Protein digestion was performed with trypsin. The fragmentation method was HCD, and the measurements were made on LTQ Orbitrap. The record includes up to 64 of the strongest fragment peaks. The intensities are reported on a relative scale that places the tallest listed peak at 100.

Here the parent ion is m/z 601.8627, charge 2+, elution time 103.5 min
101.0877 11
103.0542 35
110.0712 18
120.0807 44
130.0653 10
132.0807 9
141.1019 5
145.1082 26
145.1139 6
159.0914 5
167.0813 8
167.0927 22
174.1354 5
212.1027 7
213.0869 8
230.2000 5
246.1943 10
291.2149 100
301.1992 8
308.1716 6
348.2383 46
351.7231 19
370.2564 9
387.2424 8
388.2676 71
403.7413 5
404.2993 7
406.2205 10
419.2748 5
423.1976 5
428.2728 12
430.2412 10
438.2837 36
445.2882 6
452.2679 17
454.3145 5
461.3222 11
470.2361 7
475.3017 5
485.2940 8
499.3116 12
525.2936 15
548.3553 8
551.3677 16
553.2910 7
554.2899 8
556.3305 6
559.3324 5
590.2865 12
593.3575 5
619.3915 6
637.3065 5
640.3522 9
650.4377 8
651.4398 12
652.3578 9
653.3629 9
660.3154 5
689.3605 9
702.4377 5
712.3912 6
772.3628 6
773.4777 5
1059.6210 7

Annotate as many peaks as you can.
291.21 is y1+, 120.08 is F immonium, 438.28 is y2+, 145.11 is tag ion, 551.37 is y3+, 525.29 is a4+, 406.22 is b3+, 652.36 is b5+, 650.44 is y4+, 553.29 is b4+, 174.14 is a1+

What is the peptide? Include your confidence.
(itraq4)-GFGFVLFK(itraq4)
Confidence: 99%

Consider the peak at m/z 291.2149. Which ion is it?
The peak at m/z 291.2149 comes from y1+, that is, the last residue (K), charge 1+.

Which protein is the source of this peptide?
Heterogeneous nuclear ribonucleoprotein D-like (HNRNPDL, O14979), residues 190 to 197; the same sequence is also encoded elsewhere (other genes: 1).